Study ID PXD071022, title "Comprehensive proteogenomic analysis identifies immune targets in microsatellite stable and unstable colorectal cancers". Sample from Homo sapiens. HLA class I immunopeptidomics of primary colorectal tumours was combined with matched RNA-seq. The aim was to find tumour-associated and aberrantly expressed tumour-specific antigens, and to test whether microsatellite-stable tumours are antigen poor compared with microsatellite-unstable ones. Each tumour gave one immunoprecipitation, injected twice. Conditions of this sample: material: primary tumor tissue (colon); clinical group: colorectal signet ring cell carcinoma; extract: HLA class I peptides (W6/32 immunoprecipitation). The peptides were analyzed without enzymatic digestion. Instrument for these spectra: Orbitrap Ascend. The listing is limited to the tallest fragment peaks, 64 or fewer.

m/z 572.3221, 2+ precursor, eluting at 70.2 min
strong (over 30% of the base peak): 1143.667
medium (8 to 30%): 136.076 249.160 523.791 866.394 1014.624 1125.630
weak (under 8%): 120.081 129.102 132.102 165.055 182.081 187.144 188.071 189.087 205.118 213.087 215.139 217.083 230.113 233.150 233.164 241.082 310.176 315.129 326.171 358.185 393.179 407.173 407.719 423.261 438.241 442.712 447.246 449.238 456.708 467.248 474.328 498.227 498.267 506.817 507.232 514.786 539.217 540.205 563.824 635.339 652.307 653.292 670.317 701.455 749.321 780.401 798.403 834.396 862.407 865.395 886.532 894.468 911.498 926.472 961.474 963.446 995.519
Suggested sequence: QEGQNLKITI (good, 90%)
Modifications: none | Monoisotopic mass: 1142.6295 Da | Mass error: +0.1 ppm | Explained intensity: 14% | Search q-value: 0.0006
Identified fragments: [(132.10, "y1"), (215.14, "y2-H2O"), (230.11, "a2"), (233.15, "y2"), (241.08, "b2-NH3"), (315.13, "b3"), (447.25, "b8-H2O 2+"), (474.33, "y4"), (498.27, "b9-NH3 2+"), (539.22, "b5-H2O"), (540.21, "b5-NH3"), (652.31, "b6-H2O"), (653.29, "b6-NH3"), (670.32, "b6"), (701.46, "y6"), (780.40, "b7-H2O"), (798.40, "b7"), (886.53, "y8"), (894.47, "b8-NH3"), (911.50, "b8"), (995.52, "b9-NH3")]